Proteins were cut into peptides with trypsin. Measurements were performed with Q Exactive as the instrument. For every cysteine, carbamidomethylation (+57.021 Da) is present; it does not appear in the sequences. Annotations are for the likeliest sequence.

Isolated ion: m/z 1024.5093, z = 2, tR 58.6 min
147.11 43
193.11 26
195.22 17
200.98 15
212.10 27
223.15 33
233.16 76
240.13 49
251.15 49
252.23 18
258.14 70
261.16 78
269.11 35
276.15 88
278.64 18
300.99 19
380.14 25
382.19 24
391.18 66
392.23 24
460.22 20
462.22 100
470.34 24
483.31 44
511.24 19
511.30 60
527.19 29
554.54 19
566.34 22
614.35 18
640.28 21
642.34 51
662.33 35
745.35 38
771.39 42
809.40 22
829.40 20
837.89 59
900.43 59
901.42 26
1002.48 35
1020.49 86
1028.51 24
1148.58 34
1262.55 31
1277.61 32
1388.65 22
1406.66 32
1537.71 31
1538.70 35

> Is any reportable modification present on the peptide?
No reportable modification.

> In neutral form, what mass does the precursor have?
2047.004 Da, from (m/z − 1.00728) × 2.

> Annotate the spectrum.
147.11 y1+ +K; 276.15 y2+ +E; 391.18 y3+ +D; 462.22 y4+ +A; 662.33 y6+ +TV; 809.40 y7+ +F; 1020.49 y9+ +PN; 1148.58 y10+ +K; 1277.61 y11+ +E; 1406.66 y12+ +E; 1537.71 y13+ +M; 837.89 y14++ +H; 261.16 b2+ +FI; 511.30 b4+ +LH; 642.34 b5+ +M; 771.39 b6+ +E; 900.43 b7+ +E; 1028.51 b8+ +K; 829.40 b14++; 258.14 y2-H2O+; 1002.48 y9-H2O+; 1388.65 y12-H2O+; 233.16 a2+; 483.31 a4+; 614.35 a5+; 212.10 int. PN; 223.15 int. LH-CO; 251.15 int. LH; 269.11 int. HM; 382.19 int. LHM; 460.22 int. PNFT

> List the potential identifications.
FILHMEEKPNFTVADEK
Est. probability: 99%
Other possibilities: none found